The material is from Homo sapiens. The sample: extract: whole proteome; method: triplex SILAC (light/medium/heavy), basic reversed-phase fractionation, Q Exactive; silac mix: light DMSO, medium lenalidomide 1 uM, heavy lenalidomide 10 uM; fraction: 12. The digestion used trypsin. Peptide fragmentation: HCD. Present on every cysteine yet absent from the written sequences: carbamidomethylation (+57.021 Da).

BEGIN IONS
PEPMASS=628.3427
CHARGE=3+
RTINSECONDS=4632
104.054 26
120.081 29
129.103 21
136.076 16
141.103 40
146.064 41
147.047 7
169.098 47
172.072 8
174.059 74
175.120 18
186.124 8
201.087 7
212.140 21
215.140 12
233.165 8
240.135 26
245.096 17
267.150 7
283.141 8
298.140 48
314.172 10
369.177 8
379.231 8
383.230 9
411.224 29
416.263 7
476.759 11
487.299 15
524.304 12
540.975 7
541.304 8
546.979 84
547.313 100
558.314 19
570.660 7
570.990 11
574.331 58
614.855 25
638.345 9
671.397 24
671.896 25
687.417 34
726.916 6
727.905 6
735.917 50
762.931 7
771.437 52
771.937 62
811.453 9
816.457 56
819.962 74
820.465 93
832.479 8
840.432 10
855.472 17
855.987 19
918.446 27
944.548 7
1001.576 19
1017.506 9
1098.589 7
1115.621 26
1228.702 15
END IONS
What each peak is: 175.12 y1 +R | 416.26 y3 +QI | 487.30 y4 +A | 574.33 y5 +S | 687.42 y6 +I | 816.46 y7 +E | 944.55 y8 +K | 1001.58 y9 +G | 1115.62 y10 +N | 558.31 y10(2+) | 1228.70 y11 +L | 614.86 y11(2+) | 671.40 y12(2+) +I | 735.92 y13(2+) +E | 771.44 y14(2+) +A | 819.96 y15(2+) +P | 546.98 y15(3+) | 570.66 y16(3+) +A | 174.06 b1 +(ac)-M | 245.10 b2 +A | 1098.59 y10-NH3 | 726.92 y13-H2O(2+) | 762.93 y14-NH3(2+) | 811.45 y15-NH3(2+) | 146.06 a1 | 141.10 int AP-CO | 169.10 int AP | 172.07 int NG | 186.12 int GK | 201.09 int AE | 240.14 int APA | 298.14 int PAE | 314.17 int AEI | 369.18 int APAE | 411.22 int PAEI | 104.05 immonium M | 547.31 y15(3+) M+1 | 570.99 y16(3+) M+1 | 671.90 y12(2+) M+1 | 771.94 y14(2+) M+1 | 820.47 y15(2+) M+1
What it could be:
* (ac)-MAPAEILNGKEISAQIR, high
Mods: acetylation on the N-terminus | Monoisotopic mass: 1881.9982 Da | Error: +4.3 ppm | Matched intensity: 82% | Cleavages seen: 15 of 16 | From protein: C-1-tetrahydrofolate synthase, cytoplasmic (MTHFD1, P11586) | Organism: Homo sapiens